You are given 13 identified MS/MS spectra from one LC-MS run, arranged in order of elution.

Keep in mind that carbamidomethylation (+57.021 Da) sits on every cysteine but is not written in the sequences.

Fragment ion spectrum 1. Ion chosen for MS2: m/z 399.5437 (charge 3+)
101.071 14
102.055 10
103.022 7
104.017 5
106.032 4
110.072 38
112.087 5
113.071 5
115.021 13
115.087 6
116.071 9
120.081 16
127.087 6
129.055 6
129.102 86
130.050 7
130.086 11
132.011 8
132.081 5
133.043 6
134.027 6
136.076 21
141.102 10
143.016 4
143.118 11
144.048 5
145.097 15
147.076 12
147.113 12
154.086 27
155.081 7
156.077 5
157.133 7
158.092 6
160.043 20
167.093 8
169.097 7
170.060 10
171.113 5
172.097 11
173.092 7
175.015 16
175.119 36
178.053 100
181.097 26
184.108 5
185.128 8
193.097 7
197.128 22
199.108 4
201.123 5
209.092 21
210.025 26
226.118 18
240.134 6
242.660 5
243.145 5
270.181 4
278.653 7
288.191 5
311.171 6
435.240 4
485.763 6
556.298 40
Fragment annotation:
102.055: a_1
110.072: imm(H)
112.087: imm(R-NH3)
120.081: imm(F)
158.092: y_1-NH3
175.119: y_1
199.108: a_2
209.092: b_2-H2O
278.653: y_4^2+
435.240: y_7^2+
485.763: y_8^2+
556.298: y_4
Matches:
* EPTANKPFHR, probability 90%
Chemical formula: C53H81N17O15
Residues the ladder does not order: E1-P2, A4-K6, P7-H9

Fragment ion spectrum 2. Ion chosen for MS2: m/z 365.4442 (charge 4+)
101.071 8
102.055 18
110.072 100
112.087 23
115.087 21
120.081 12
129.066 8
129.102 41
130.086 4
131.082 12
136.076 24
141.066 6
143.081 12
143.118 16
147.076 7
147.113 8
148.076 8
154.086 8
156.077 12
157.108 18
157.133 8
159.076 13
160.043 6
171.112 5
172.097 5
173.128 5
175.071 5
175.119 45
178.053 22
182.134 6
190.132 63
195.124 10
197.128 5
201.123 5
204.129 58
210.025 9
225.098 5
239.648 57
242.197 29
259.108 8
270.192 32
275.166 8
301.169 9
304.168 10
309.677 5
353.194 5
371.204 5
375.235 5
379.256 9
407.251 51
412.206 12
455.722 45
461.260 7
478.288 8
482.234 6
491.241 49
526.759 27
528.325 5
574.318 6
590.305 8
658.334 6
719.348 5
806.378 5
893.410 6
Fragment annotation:
102.055: imm(E)
110.072: imm(H)
112.087: imm(R-NH3)
115.087: int AA-CO
120.081: imm(F)
131.082: int AS-CO
141.066: int AS-H2O
143.081: int AA
147.076: int SS-CO
157.108: y_1-H2O
159.076: int AS
175.071: int SS
175.119: y_1
195.124: b_3-H2O^2+
204.129: b_3^2+
239.648: b_4^2+
242.197: a_2
270.192: b_2
275.166: b_5^2+
304.168: y_4^2+
309.677: b_6-H2O^2+
353.194: b_7-H2O^2+
379.256: a_3
407.251: b_3
412.206: y_6^2+
455.722: y_7^2+
461.260: b_4-NH3
478.288: b_4
482.234: b_9-H2O^2+
491.241: b_9^2+
526.759: y_9^2+
590.305: y_4-NH3
719.348: y_5-NH3
806.378: y_6-NH3
893.410: y_7-NH3
Matches:
* RIHAASSEEFRR, probability 99%
Chemical formula: C61H99N23O19
Residues the ladder does not order: R1-I2, S7-E8, F10-R11

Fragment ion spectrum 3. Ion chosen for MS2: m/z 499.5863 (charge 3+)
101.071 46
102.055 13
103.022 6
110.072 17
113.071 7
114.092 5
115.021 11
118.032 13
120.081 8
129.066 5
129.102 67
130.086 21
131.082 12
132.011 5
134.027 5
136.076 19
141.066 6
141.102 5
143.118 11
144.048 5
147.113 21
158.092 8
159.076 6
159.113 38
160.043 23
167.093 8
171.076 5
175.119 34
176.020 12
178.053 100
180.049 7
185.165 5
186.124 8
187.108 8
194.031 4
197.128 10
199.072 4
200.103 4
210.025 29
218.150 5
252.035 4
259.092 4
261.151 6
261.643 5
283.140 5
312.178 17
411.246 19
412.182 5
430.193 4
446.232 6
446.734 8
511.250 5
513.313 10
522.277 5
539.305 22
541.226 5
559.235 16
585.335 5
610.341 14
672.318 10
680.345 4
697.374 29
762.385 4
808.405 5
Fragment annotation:
101.071: imm(Q)
102.055: imm(E)
110.072: imm(H)
158.092: y_1-NH3
175.119: y_1
261.643: y_4-NH3^2+
283.140: b_3-H2O
312.178: y_2
411.246: y_3
412.182: b_4-H2O
430.193: b_4
522.277: y_4-NH3
539.305: y_4
541.226: b_5-H2O
559.235: b_5
610.341: y_5
672.318: b_6
680.345: y_6-NH3
697.374: y_6
808.405: y_7-NH3
Matches:
* DGKEELQSAQVHR, probability 99%
Chemical formula: C61H101N21O23
Residues the ladder does not order: D1-E4

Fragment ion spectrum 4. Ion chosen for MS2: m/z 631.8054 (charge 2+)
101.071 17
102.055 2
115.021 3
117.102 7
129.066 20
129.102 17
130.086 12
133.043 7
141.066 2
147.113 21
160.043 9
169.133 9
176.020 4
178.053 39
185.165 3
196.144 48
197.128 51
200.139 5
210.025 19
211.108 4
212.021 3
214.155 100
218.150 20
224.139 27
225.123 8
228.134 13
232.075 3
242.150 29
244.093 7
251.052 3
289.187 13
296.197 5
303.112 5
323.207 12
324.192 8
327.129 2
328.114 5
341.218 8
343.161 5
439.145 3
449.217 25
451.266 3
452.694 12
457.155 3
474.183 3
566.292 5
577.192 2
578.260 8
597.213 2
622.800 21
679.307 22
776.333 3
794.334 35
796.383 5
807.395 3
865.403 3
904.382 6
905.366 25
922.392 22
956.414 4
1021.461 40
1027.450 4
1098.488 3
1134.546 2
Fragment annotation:
101.071: a_1
102.055: imm(E)
129.102: y_1-H2O
130.086: y_1-NH3
133.043: imm(C(cam))
147.113: y_1
200.139: y_2-H2O
214.155: a_2
218.150: y_2
224.139: b_2-H2O
225.123: b_2-NH3
228.134: int VQ
232.075: int CA
242.150: b_2
244.093: int QD
289.187: y_3
303.112: int CAA
323.207: b_3-H2O
324.192: b_3-NH3
341.218: b_3
343.161: int VQD
449.217: y_4
451.266: b_4-H2O
452.694: y_8-H2O^2+
474.183: int QDTE
566.292: b_5-H2O
578.260: y_5
622.800: parent-H2O^2+
679.307: y_6
794.334: y_7
796.383: b_7-H2O
904.382: y_8-H2O
905.366: y_8-NH3
922.392: y_8
956.414: b_8-H2O
1021.461: y_9
1027.450: b_9-H2O
1098.488: b_10-H2O
1134.546: y_10
Matches:
* QIVQDTECAAK, probability 99%
Chemical formula: C51H87N15O20S
Residues the ladder does not order: none

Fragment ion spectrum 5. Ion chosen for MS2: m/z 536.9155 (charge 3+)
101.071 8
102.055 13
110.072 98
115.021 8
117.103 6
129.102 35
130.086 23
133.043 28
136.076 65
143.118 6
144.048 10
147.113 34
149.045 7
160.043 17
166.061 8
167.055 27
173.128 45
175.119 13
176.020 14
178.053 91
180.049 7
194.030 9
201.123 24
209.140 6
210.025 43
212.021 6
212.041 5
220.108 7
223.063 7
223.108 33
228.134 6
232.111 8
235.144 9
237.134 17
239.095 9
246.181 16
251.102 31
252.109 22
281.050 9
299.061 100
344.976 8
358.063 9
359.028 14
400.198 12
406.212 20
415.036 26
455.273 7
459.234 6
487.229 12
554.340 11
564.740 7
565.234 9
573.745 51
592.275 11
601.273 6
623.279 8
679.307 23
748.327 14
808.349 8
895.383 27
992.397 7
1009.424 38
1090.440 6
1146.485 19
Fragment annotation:
102.055: imm(E)
110.072: imm(H)
129.102: y_1-H2O
130.086: y_1-NH3
133.043: imm(C(cam))
136.076: imm(Y)
147.113: y_1
173.128: a_2
201.123: b_2
209.140: int VH-CO
223.108: int SY-CO
237.134: int VH
246.181: y_2
251.102: int SY
252.109: int HN
400.198: int YVH
406.212: y_3
487.229: int SYVH
564.740: y_10-H2O^2+
565.234: y_10-NH3^2+
573.745: y_10^2+
592.275: y_5
623.279: y_11^2+
679.307: y_6
748.327: y_13^2+
808.349: y_7
895.383: y_8
992.397: y_9-NH3
1009.424: y_9
1146.485: y_10
Matches:
* ISYVHNSESGECVK, probability 99%
Chemical formula: C67H105N19O25S
Residues the ladder does not order: G10-E11

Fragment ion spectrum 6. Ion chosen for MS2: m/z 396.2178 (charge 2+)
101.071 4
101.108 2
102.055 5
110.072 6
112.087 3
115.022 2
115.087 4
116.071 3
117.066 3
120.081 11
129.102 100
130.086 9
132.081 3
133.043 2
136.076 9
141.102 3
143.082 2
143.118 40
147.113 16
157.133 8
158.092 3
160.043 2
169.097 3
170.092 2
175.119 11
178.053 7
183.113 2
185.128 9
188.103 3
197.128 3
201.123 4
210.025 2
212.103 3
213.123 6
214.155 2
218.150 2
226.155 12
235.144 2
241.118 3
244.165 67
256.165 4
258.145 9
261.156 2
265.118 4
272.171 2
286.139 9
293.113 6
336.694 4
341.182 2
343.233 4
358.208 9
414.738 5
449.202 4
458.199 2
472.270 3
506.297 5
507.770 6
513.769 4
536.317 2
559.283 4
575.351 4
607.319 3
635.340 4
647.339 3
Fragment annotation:
101.108: imm(K)
102.055: imm(E)
129.102: a_2
130.086: y_1-NH3
136.076: imm(Y)
147.113: y_1
197.128: int VP
226.155: y_2-H2O
244.165: y_2
258.145: a_3
265.118: int EY-CO
286.139: b_3
293.113: int EY
343.233: y_3
449.202: b_4
506.297: y_4
635.340: y_5
Matches:
* VGEYVPK, probability 95%
Chemical formula: C37H58N8O11
Residues the ladder does not order: V1-G2

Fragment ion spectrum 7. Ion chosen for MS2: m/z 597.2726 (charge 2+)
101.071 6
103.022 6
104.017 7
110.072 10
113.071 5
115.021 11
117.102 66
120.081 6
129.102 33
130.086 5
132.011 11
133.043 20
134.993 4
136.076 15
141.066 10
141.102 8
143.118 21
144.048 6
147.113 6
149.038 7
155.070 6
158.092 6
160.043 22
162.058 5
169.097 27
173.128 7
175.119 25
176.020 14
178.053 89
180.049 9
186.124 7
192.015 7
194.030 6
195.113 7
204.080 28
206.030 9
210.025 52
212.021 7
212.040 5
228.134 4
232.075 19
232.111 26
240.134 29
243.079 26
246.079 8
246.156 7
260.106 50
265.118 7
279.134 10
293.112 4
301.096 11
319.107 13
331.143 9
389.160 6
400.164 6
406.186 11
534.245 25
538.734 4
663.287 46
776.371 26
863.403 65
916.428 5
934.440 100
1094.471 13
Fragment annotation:
101.071: imm(Q)
133.043: imm(C(cam))
158.092: y_1-NH3
175.119: y_1
232.111: a_2
246.156: y_2
260.106: b_2
301.096: int CAS-H2O
319.107: int CAS
331.143: b_3
389.160: y_3-NH3
400.164: b_4-H2O
406.186: y_3
534.245: y_4
538.734: y_9-H2O^2+
663.287: y_5
776.371: y_6
863.403: y_7
916.428: y_8-H2O
934.440: y_8
1094.471: y_9
Matches:
* VCASIEQCAR, probability 99%
Chemical formula: C46H80N16O17S2
Residues the ladder does not order: none

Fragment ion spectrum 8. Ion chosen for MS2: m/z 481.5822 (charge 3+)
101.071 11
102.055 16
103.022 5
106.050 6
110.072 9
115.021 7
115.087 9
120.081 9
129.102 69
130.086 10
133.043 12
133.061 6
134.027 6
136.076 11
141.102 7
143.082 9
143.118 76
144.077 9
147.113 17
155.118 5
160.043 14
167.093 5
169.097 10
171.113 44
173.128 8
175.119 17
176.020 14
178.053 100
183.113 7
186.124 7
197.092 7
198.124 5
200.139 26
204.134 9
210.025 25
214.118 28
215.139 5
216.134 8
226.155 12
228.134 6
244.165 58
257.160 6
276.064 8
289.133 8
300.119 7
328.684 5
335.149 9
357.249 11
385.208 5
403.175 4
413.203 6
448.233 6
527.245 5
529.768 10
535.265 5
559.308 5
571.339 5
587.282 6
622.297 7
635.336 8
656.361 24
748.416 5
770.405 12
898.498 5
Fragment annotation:
129.102: y_1-H2O
130.086: y_1-NH3
133.043: imm(C(cam))
143.118: a_2
147.113: y_1
171.113: b_2
226.155: y_2-H2O
244.165: y_2
300.119: int PSD
328.684: y_6^2+
357.249: y_3
385.208: b_4
403.175: int CKN
413.203: int PSDL
529.768: y_9^2+
559.308: y_5
587.282: y_10^2+
656.361: y_6
770.405: y_7
898.498: y_8
Matches:
* VAVDCKNPSDLPK, probability 99%
Chemical formula: C61H103N17O21S
Residues the ladder does not order: V1-A2, S9-D10

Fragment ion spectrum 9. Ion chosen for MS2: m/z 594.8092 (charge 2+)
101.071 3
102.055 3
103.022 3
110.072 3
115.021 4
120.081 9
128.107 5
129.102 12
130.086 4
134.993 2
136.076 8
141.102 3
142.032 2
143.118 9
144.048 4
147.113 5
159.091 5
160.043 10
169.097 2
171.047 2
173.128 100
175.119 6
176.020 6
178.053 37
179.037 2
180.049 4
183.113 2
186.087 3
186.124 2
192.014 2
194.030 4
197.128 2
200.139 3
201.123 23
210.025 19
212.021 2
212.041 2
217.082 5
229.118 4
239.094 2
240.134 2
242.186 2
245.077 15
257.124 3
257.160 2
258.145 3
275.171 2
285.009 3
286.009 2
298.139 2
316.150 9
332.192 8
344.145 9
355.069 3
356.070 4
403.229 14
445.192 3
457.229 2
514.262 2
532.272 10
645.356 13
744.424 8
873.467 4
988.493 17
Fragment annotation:
101.071: imm(Q)
102.055: imm(E)
129.102: y_1-H2O
130.086: y_1-NH3
147.113: y_1
173.128: a_2
183.113: b_2-H2O
186.087: int GQ
201.123: b_2
217.082: int DE-CO
229.118: int ID
245.077: int DE
257.124: int AGQ
257.160: y_2-H2O
258.145: y_2-NH3
275.171: y_2
298.139: b_3-H2O
316.150: b_3
332.192: y_3
344.145: int DEV
403.229: y_4
445.192: b_4
457.229: int IDEV
514.262: y_5-H2O
532.272: y_5
645.356: y_6
744.424: y_7
873.467: y_8
988.493: y_9
Matches:
* SIDEVIEAGQK, probability 99%
Chemical formula: C50H85N13O20
Residues the ladder does not order: S1-I2

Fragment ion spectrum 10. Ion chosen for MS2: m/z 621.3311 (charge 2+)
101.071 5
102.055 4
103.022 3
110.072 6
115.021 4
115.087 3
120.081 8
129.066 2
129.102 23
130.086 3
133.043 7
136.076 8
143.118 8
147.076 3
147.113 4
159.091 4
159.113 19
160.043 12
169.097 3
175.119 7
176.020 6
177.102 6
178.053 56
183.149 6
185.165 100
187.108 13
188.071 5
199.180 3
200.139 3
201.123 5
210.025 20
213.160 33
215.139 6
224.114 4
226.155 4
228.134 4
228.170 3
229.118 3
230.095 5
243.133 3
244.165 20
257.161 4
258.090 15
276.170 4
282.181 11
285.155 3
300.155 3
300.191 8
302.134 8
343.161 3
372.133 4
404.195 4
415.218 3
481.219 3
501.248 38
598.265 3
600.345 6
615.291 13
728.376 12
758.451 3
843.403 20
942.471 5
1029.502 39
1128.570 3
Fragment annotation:
129.102: y_1-H2O
130.086: y_1-NH3
133.043: imm(C(cam))
147.113: y_1
159.113: int VS-CO
169.097: int VS-H2O
185.165: a_2
187.108: int VS
200.139: int IN-CO
201.123: int DI-CO
213.160: b_2
226.155: y_2-H2O
228.134: int IN
229.118: int DI
230.095: int PC-CO
244.165: y_2
258.090: int PC
282.181: b_3-H2O
300.191: b_3
302.134: int SVD
343.161: int DIN
372.133: int NPC
404.195: y_3
415.218: int SVDI
501.248: y_4
598.265: y_5-NH3
615.291: y_5
728.376: y_6
843.403: y_7
942.471: y_8
1029.502: y_9
1128.570: y_10
Matches:
* IVSVDINPCPK, probability 99%
Chemical formula: C54H92N14O17S
Residues the ladder does not order: none

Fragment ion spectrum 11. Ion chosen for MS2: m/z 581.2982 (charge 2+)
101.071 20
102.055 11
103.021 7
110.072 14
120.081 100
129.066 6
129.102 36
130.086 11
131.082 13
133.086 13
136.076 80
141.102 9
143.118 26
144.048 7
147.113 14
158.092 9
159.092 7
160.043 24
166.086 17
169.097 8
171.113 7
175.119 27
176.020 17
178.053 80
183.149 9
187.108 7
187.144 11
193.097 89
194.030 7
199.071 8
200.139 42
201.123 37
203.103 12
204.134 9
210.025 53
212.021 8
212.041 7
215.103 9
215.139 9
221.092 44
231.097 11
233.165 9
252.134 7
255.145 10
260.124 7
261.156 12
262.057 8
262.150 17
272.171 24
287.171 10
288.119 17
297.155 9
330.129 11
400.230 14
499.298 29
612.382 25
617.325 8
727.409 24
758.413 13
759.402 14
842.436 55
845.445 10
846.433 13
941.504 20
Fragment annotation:
101.071: imm(Q)
136.076: imm(Y)
158.092: y_1-NH3
175.119: y_1
193.097: a_2
221.092: b_2
255.145: y_2-NH3
272.171: y_2
330.129: int VDD
400.230: y_3
499.298: y_4
612.382: y_5
727.409: y_6
842.436: y_7
941.504: y_8
Matches:
* GYVDDIVQPR, probability 99%
Chemical formula: C51H80N14O17
Residues the ladder does not order: G1-Y2

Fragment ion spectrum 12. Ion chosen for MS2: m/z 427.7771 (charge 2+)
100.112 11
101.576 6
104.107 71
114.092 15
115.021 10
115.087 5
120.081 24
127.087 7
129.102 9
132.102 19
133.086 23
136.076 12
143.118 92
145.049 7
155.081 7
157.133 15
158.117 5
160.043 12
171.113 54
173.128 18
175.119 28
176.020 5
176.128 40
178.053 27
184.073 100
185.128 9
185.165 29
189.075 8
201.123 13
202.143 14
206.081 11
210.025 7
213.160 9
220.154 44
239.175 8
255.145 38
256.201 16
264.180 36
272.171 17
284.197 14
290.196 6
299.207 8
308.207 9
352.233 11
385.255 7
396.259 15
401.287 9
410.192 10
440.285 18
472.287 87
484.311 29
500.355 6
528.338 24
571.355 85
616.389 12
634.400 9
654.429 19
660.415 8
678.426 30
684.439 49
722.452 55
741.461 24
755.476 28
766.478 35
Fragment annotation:
173.128: a_2
175.119: y_1
201.123: b_2
299.207: y_5^2+
401.287: y_3
500.355: y_4
654.429: y_6
741.461: y_7
Matches:
* LSGPVLLR, probability 90%
Chemical formula: C39H71N11O10
Residues the ladder does not order: none

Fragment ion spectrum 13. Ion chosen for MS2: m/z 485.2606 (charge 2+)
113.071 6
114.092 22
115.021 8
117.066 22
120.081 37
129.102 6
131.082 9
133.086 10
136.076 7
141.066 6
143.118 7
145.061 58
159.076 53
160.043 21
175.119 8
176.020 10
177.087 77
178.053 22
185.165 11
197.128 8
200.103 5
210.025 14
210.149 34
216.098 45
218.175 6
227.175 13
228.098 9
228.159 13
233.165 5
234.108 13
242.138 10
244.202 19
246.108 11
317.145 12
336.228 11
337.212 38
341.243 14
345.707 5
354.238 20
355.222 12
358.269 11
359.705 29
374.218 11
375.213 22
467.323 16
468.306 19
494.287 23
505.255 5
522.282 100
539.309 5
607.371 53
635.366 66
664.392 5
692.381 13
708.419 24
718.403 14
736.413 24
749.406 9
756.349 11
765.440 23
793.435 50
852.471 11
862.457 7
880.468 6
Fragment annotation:
117.066: int GS-CO
120.081: imm(F)
145.061: int GS
159.076: y_2-H2O
177.087: y_2
216.098: y_3-H2O
228.098: int TGS-H2O
234.108: y_3
246.108: int TGS
317.145: y_4-H2O
359.705: b_6-H2O^2+
375.213: b_3
494.287: a_4
505.255: b_4-NH3
522.282: b_4
607.371: a_5
635.366: b_5
708.419: a_6
718.403: b_6-H2O
736.413: b_6
765.440: a_7
793.435: b_7
852.471: a_8
862.457: b_8-H2O
880.468: b_8
Matches:
* RAFFLTGSA, probability 99%
Chemical formula: C45H68N12O12
Residues the ladder does not order: R1-F3

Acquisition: The origin of the sample is Macrostomum lignano. Conditions of this sample: strain: DV1; material: adhesive footprints. The protease here was trypsin. Recorded with HCD fragmentation (instrument: Q Exactive).